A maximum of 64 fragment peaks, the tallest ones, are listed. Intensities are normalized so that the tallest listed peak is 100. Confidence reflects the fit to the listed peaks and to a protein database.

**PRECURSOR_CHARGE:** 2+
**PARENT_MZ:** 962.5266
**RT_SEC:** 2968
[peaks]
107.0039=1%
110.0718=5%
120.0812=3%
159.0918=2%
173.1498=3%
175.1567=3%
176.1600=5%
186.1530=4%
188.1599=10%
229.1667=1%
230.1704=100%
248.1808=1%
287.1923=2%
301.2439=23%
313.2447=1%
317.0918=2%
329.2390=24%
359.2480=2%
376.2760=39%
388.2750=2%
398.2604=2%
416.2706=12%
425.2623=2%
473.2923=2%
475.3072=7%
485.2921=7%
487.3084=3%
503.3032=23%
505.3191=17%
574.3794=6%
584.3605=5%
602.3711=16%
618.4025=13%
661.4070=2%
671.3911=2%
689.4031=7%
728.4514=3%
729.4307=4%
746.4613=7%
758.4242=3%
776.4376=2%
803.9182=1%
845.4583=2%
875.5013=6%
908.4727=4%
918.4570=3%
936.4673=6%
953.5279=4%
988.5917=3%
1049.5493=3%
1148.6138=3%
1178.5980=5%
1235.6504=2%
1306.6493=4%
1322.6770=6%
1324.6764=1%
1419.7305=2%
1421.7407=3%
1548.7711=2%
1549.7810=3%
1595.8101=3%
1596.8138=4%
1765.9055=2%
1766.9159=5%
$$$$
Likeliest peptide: [TMT6plex]-VSSVSSC[Carbamidomethyl]LEQLEK[TMT6plex]
Estimated confidence: very strong, 99%
Mods: a TMT 6/10/11-plex tag on the N-terminus, carbamidomethylation on C7 and a TMT 6/10/11-plex tag on K13
Molecular formula: C76[13C]8H144N18[15N]2O28S
Calculated monoisotopic mass: 1923.0389 Da
Share of listed intensity explained: 87%
Bond coverage: 12 of 12
From protein: Huntingtin-interacting protein 1 (Hip1, Q8VD75)
Species: Mus musculus
Annotation:
m/z 230.17: tag ion
m/z 301.24: a1
m/z 329.24: b1
m/z 359.25: y1-NH3
m/z 376.28: y1
m/z 388.28: a2
m/z 398.26: b2-H2O
m/z 416.27: b2
m/z 475.31: a3
m/z 485.29: b3-H2O
m/z 487.31: y2-H2O
m/z 503.30: b3
m/z 505.32: y2
m/z 574.38: a4
m/z 584.36: b4-H2O
m/z 602.37: b4
m/z 618.40: y3
m/z 661.41: a5
m/z 671.39: b5-H2O
m/z 689.40: b5
m/z 728.45: y4-H2O
m/z 729.43: y4-NH3
m/z 746.46: y4
m/z 758.42: b6-H2O
m/z 776.44: b6
m/z 875.50: y5
m/z 908.47: a7
m/z 918.46: b7-H2O
m/z 936.47: b7
m/z 953.53: precursor-H2O++
m/z 988.59: y6
m/z 1049.55: b8
m/z 1148.61: y7
m/z 1178.60: b9
m/z 1235.65: y8
m/z 1306.65: b10
m/z 1322.68: y9
m/z 1419.73: b11
m/z 1421.74: y10
m/z 1548.77: b12
m/z 1549.78: b12 M+1
m/z 1595.81: y12
m/z 1596.81: y12 M+1

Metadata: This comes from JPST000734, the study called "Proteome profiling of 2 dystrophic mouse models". The sample originates from Mus musculus. Recorded for this sample: strain: C57BL/6 background; material: tibialis anterior muscle; health: mixed: healthy and Duchenne muscular dystrophy models; time: 16 weeks of age; multiplexed genotypes: wild type, mdx, mdx52 (3 mice each); fraction: IEF fraction 60. enzyme=trypsin. Spectra were recorded on Q Exactive using HCD fragmentation.